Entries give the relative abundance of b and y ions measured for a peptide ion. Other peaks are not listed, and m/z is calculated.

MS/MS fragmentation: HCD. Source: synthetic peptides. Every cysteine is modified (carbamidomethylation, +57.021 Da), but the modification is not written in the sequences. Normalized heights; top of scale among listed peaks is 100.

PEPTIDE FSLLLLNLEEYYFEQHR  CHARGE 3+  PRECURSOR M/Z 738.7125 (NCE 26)
> 1527.686 <4> (y11)
> 1413.643 <3> (y10)
> 1300.559 <12> (y9)
> 1171.517 <15> (y8)
> 1042.474 <14> (y7)
> 1034.031 <18> (y16^2)
> 990.515 <32> (y15^2)
> 933.973 <60> (y14^2)
> 879.411 <16> (y6)
> 877.431 <100> (y13^2)
> 820.889 <85> (y12^2)
> 764.347 <43> (y11^2)
> 716.347 <16> (y5)
> 707.325 <10> (y10^2)
> 650.783 <6> (y9^2)
> 574.360 <7> (b5)
> 569.279 <9> (y4)
> 461.276 <14> (b4)
> 440.236 <7> (y3)
> 348.192 <18> (b3)
> 235.108 <21> (b2)
> 175.119 <5> (y1)

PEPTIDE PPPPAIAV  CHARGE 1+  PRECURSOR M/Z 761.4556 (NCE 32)
> 664.403 <60> (y7)
> 644.377 <6> (b7)
> 573.340 <9> (b6)
> 567.350 <100> (y6)
> 470.297 <10> (y5)
> 460.255 <4> (b5)
> 302.207 <2> (y3)
> 292.166 <2> (b3)
> 195.113 <12> (b2)

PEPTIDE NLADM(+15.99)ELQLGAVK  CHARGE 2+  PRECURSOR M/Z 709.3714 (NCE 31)
> 1190.609 <67> (y11)
> 1119.571 <48> (y10)
> 1004.544 <24> (y9)
> 931.419 <4> (b8)
> 857.509 <34> (y8)
> 803.360 <3> (b7)
> 728.466 <42> (y7)
> 690.276 <5> (b6)
> 652.350 <4> (y12^2)
> 615.382 <39> (y6)
> 595.808 <3> (y11^2)
> 561.234 <2> (b5)
> 560.289 <5> (y10^2)
> 502.776 <8> (y9^2)
> 487.324 <44> (y5)
> 414.198 <8> (b4)
> 374.240 <59> (y4)
> 317.218 <12> (y3)
> 299.171 <38> (b3)
> 246.181 <24> (y2)
> 228.134 <100> (b2)
> 147.113 <32> (y1)

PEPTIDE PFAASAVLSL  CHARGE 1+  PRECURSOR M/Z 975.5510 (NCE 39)
> 644.340 <2> (b7)
> 545.272 <14> (b6)
> 474.235 <17> (b5)
> 387.203 <37> (b4)
> 316.166 <100> (b3)
> 245.128 <65> (b2)
> 219.134 <3> (y2)

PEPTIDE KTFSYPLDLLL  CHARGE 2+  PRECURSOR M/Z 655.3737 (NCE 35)
> 1178.646 <6> (b10)
> 1065.562 <65> (b9)
> 952.477 <100> (b8)
> 837.451 <10> (b7)
> 724.366 <3> (b6)
> 683.434 <5> (y6)
> 627.314 <58> (b5)
> 533.284 <3> (b9^2)
> 476.742 <10> (b8^2)
> 464.250 <5> (b4)
> 419.229 <3> (b7^2)
> 377.218 <4> (b3)
> 362.687 <14> (b6^2)
> 245.186 <42> (y2)
> 230.150 <3> (b2)
> 132.102 <20> (y1)

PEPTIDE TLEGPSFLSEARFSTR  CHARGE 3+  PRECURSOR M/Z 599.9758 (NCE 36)
> 848.936 <4> (y15^2)
> 792.394 <100> (y14^2)
> 737.405 <4> (y6)
> 727.873 <80> (y13^2)
> 699.362 <25> (y12^2)
> 650.836 <13> (y11^2)
> 607.320 <12> (y10^2)
> 533.786 <10> (y9^2)
> 510.267 <5> (y4)
> 477.244 <5> (y8^2)
> 369.206 <6> (y6^2)
> 363.199 <1> (y3)
> 344.182 <4> (b3)
> 276.167 <2> (y2)
> 215.139 <25> (b2)
> 175.119 <13> (y1)

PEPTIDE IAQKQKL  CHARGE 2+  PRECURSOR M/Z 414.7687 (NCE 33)
> 715.446 <100> (y6)
> 697.436 <5> (b6)
> 644.409 <28> (y5)
> 569.341 <9> (b5)
> 516.350 <43> (y4)
> 388.255 <20> (y3)
> 358.227 <48> (y6^2)
> 322.708 <4> (y5^2)
> 313.187 <8> (b3)
> 260.197 <24> (y2)
> 185.128 <34> (b2)
> 132.102 <11> (y1)

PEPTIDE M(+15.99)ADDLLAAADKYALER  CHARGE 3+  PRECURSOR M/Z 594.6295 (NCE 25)
> 1107.579 <4> (y10)
> 1036.542 <4> (y9)
> 965.505 <5> (y8)
> 894.468 <5> (y7)
> 817.923 <41> (y15^2)
> 817.376 <2> (b8)
> 782.404 <100> (y14^2)
> 779.441 <5> (y6)
> 746.339 <3> (b7)
> 724.891 <32> (y13^2)
> 675.302 <4> (b6)
> 667.377 <23> (y12^2)
> 651.346 <20> (y5)
> 610.835 <71> (y11^2)
> 562.218 <6> (b5)
> 554.293 <68> (y10^2)
> 518.775 <28> (y9^2)
> 488.283 <11> (y4)
> 483.256 <13> (y8^2)
> 449.134 <7> (b4)
> 447.738 <6> (y7^2)
> 417.246 <6> (y3)
> 390.224 <11> (y6^2)
> 334.107 <10> (b3)
> 326.177 <2> (y5^2)
> 304.162 <3> (y2)
> 219.080 <36> (b2)
> 175.119 <9> (y1)

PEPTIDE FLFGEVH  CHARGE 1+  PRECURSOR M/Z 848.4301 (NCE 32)
> 693.361 <6> (b6)
> 594.292 <14> (b5)
> 588.278 <27> (y5)
> 465.250 <10> (b4)
> 441.209 <27> (y4)
> 408.228 <9> (b3)
> 384.188 <6> (y3)
> 261.160 <30> (b2)
> 255.145 <51> (y2)
> 156.077 <100> (y1)

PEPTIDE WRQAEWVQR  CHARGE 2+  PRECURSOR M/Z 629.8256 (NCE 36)
> 1084.532 <30> (b8)
> 956.474 <45> (b7)
> 916.464 <100> (y7)
> 857.405 <65> (b6)
> 788.405 <50> (y6)
> 717.368 <25> (y5)
> 671.326 <80> (b5)
> 588.325 <60> (y4)
> 542.283 <10> (b4)
> 536.786 <20> (y8^2)
> 471.246 <5> (b3)
> 429.206 <10> (b6^2)
> 402.246 <15> (y3)
> 343.188 <40> (b2)
> 303.178 <20> (y2)
> 175.119 <100> (y1)

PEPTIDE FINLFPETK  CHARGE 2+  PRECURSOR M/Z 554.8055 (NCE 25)
> 961.535 <4> (y8)
> 848.451 <100> (y7)
> 734.408 <17> (y6)
> 635.355 <4> (b5)
> 621.324 <34> (y5)
> 488.287 <9> (b4)
> 481.271 <4> (y8^2)
> 474.256 <36> (y4)
> 424.729 <4> (y7^2)
> 375.203 <30> (b3)
> 261.160 <41> (b2)
> 248.160 <7> (y2)
> 147.113 <2> (y1)

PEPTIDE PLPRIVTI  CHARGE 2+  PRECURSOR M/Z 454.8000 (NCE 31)
> 811.540 <9> (y7)
> 777.498 <3> (b7)
> 698.456 <100> (y6)
> 676.450 <6> (b6)
> 601.403 <1> (y5)
> 577.382 <3> (b5)
> 464.298 <2> (b4)
> 338.729 <1> (b6^2)
> 233.150 <6> (y2)
> 211.144 <11> (b2)
> 132.102 <4> (y1)

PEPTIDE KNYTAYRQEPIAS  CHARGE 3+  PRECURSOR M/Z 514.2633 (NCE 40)
> 1154.559 <11> (b9)
> 1025.516 <1> (b8)
> 741.357 <2> (b6)
> 682.852 <5> (b11^2)
> 626.309 <50> (b10^2)
> 578.293 <53> (b5)
> 577.783 <90> (b9^2)
> 513.262 <17> (b8^2)
> 507.256 <5> (b4)
> 449.233 <7> (b7^2)
> 406.208 <10> (b3)
> 387.224 <2> (y4)
> 243.145 <15> (b2)
> 177.087 <66> (y2)
> 136.074 <26> (imm(Y))
> 106.050 <100> (y1)

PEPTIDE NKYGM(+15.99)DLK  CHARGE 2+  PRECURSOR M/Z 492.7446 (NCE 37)
> 870.439 <2> (y7)
> 742.344 <57> (y6)
> 725.292 <9> (b6)
> 610.265 <2> (b5)
> 579.281 <39> (y5)
> 522.259 <5> (y4)
> 463.230 <2> (b4)
> 435.723 <7> (y7^2)
> 406.208 <18> (b3)
> 375.224 <10> (y3)
> 260.197 <100> (y2)
> 243.145 <20> (b2)
> 147.113 <55> (y1)